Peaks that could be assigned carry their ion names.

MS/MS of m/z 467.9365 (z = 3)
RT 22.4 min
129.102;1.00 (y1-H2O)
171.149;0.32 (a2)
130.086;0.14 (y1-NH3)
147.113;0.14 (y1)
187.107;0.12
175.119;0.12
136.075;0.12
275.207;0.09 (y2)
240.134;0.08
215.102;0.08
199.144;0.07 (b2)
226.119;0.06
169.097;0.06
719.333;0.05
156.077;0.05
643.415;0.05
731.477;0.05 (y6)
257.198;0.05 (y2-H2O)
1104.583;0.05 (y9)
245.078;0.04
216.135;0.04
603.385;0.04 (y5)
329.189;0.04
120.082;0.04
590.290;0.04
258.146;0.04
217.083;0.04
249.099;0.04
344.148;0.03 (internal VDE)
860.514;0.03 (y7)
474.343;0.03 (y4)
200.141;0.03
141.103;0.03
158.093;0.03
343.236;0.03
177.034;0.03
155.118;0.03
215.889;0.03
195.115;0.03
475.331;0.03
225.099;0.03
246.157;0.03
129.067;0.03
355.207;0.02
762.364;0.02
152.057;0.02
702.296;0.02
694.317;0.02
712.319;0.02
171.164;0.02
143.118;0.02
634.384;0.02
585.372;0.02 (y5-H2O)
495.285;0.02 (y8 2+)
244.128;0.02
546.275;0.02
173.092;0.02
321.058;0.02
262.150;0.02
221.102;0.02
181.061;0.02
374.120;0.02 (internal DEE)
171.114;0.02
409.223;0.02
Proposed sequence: VVVDEEKEAKKK
Confidence: 99%
Could also be: none
Molecular formula: C61H108N16O21 | Monoisotopic mass: 1400.7875 Da | Precursor neutral mass: 1400.788 Da

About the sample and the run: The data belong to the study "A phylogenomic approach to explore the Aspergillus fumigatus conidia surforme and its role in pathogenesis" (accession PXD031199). Sample details: material: conidial surface peptides (trypsin shaving); medium: potato dextrose agar. Proteolysis: trypsin. The experiment used Q Exactive HF as its mass spectrometer.